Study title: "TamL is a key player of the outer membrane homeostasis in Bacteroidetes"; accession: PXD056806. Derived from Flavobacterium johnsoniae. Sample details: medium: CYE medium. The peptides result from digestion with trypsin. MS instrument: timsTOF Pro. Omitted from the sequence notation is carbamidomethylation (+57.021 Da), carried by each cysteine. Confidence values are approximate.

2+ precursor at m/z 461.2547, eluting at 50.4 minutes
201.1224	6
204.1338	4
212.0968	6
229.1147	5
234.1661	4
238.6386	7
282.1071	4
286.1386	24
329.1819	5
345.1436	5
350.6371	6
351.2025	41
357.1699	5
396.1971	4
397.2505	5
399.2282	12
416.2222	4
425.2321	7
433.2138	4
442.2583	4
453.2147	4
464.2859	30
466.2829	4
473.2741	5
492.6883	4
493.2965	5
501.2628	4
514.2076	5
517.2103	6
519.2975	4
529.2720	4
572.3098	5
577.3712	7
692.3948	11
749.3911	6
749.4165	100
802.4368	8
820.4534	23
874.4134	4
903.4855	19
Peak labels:
204.13: y(2) +GK
351.20: y(3) +F
464.29: y(4) +L
577.37: y(5) +I
692.39: y(6) +D
749.42: y(7) +G
820.45: y(8) +A
345.14: b(4)
802.44: y(8)-H2O
286.14: int. GDI
Possible sequences:
- TAGDILFGK: almost certain, 99%
Formula: C42H68N10O13
Calculated monoisotopic mass: 920.4967 Da
Precursor mass error: -2.0 ppm
Cleavages seen: 7 of 8
Measured neutral mass: 920.495 Da
Termini: one end was not made by the enzyme